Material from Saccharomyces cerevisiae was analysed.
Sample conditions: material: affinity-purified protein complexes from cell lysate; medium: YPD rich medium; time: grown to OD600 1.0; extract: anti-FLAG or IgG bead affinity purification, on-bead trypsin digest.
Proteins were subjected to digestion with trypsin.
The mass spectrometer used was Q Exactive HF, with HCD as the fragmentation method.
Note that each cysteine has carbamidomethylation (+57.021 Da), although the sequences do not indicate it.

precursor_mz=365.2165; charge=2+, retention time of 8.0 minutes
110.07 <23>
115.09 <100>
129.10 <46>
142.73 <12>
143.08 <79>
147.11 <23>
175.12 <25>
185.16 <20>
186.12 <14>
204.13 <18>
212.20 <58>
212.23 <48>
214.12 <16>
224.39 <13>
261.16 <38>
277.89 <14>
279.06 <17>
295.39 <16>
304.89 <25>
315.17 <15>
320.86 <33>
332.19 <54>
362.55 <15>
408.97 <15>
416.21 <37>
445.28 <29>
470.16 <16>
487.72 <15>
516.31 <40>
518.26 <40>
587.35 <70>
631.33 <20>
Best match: AAAALAGGK (prob. 99%)
Chemical formula: C31H56N10O10
Calculated mass: 728.4181 Da
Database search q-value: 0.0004
Precursor neutral mass: 728.418 Da
Matched peaks:
147.11,y1
204.13,y2
261.16,y3
332.19,y4
445.28,y5
516.31,y6
587.35,y7
143.08,b2
214.12,b3
129.10,y1-H2O
315.17,y4-NH3
115.09,a2
186.12,a3